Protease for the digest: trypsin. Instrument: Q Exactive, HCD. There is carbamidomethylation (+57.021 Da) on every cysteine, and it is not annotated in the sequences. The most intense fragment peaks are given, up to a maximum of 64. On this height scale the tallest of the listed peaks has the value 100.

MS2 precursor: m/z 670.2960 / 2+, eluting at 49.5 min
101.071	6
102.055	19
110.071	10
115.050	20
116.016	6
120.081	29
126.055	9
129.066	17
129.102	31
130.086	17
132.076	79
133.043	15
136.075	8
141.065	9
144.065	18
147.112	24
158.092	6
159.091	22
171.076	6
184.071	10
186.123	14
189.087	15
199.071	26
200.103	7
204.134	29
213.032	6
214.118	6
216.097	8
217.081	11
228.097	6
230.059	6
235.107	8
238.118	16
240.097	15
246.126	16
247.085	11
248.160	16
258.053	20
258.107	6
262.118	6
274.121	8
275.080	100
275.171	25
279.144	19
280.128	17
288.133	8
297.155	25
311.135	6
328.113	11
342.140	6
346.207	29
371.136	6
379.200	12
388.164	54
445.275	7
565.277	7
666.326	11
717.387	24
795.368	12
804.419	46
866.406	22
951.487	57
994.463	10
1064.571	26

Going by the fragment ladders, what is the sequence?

A precursor at m/z 670.2960 with charge 2+ means a neutral mass of 1338.577 Da.

y ladder, starting at 19.018 for water plus a proton, read from the C-terminus:
y1 147.112: +128.094 = K
y2 248.160: +101.048 = T
y3 379.200: +131.040 = M
y4 565.277: +186.077 = W
y5 666.326: +101.049 = T
y6 795.368: +129.042 = E
y7 866.406: +71.038 = A
y8 994.463: +128.057 = Q
Spacing between the final y ion and MH+: 345.12 = a stretch of undetermined residues

Putting the steps together: {345.12}QAETWMTK. This is not a full sequence.

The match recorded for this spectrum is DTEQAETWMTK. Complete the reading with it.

Gap 345.12 -> DTE (345.117)
The whole peptide comes to 1338.576 Da, against 1338.577 measured.

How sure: confident, 99%
Peak labels: 101.071 is imm(Q) | 102.055 is imm(E) | 129.102 is y1-H2O | 130.086 is y1-NH3 | 147.112 is y1 | 159.091 is imm(W) | 189.087 is a2 | 199.071 is b2-H2O | 217.081 is b2 | 248.160 is y2 | 328.113 is b3-H2O | 379.200 is y3 | 565.277 is y4 | 666.326 is y5 | 795.368 is y6 | 866.406 is y7 | 994.463 is y8
Apparently also in the isolation window: NCLFSGTNVAAGK/2 at m/z 669.83, with 204.134 is y2 | 275.080 is b2 | 275.171 is y3 | 346.207 is y4 | 388.164 is b3 | 445.275 is y5 | 717.387 is y8 | 804.419 is y9 | 951.487 is y10 | 1064.571 is y11